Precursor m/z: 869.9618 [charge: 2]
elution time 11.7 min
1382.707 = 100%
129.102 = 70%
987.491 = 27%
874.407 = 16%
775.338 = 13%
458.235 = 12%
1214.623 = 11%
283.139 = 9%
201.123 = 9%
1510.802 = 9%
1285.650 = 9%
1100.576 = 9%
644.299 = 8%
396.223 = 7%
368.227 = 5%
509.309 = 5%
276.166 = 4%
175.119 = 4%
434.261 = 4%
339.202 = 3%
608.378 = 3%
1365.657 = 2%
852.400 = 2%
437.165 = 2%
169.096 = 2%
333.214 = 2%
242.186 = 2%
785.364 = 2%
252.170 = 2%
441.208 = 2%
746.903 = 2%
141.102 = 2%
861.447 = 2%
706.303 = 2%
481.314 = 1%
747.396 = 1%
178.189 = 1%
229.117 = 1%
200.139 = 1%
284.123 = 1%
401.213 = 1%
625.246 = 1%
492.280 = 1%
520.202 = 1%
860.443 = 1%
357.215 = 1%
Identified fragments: y1 +R (175.12), y3 +PE (401.21), y4 +G (458.24), y6 +GE (644.30), y7 +M (775.34), y8 +V (874.41), y9 +L (987.49), y10 +I (1100.58), y11 +N (1214.62), y12 +A (1285.65), y13 +P (1382.71), y14 +K (1510.80), b2 +DL (229.12), b3 +K (357.22), y4-NH3 (441.21), y14-H2O²⁺ (746.90), y14-NH3²⁺ (747.40), b3-H2O (339.20), a2 (201.12), prec-NH3²⁺ (861.45), int(PA-CO) (141.10), int(PA) (169.10), int(LK) (242.19), int(PAN) (283.14), int(EGP) (284.12), int(PANI) (396.22), int(PANIL) (509.31), int(PANILV) (608.38)
Proposed peptide: DLKPANILVMGEGPER, 99%
Mods: none | Molecular formula: C75H127N21O24S

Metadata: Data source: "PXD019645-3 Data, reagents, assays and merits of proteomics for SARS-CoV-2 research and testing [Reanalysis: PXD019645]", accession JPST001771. The sample: material: cells. Digestion: trypsin. Data were collected on Orbitrap Fusion Lumos.